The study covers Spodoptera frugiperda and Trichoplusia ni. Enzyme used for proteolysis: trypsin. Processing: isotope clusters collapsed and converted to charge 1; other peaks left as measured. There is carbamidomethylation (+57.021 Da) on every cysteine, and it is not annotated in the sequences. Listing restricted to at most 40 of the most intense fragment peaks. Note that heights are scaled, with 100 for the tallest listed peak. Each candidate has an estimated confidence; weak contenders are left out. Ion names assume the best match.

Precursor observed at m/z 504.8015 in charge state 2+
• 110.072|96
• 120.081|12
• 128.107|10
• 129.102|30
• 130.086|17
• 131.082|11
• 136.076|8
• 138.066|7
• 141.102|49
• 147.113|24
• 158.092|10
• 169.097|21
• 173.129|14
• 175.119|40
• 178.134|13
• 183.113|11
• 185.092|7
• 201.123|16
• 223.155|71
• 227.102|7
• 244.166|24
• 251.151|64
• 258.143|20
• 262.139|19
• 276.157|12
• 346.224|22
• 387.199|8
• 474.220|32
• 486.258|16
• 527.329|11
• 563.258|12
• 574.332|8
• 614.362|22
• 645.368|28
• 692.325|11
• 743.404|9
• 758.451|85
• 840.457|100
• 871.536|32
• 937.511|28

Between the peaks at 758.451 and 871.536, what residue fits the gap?
The peaks are 113.085 apart, matching leucine or isoleucine (L/I) with residue mass 113.084.

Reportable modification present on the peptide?
No, there is none to report.

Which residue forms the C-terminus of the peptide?
R, arginine.

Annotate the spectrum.
175.119 -> y1 +R | 574.332 -> y5 | 645.368 -> y6 +A | 758.451 -> y7 +L | 871.536 -> y8 +L | 251.151 -> b2 +HL | 158.092 -> y1-NH3 | 387.199 -> y3-NH3 | 346.224 -> b3-H2O | 223.155 -> a2 | 173.129 -> int(VT-CO) | 183.113 -> int(VT-H2O) | 201.123 -> int(VT) | 110.072 -> imm(H)

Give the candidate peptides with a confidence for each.
HLLAAVTQR, almost certain

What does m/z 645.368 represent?
The signal at m/z 645.368 is annotated y6: the last 6 residues (AAVTQR), charge 1+.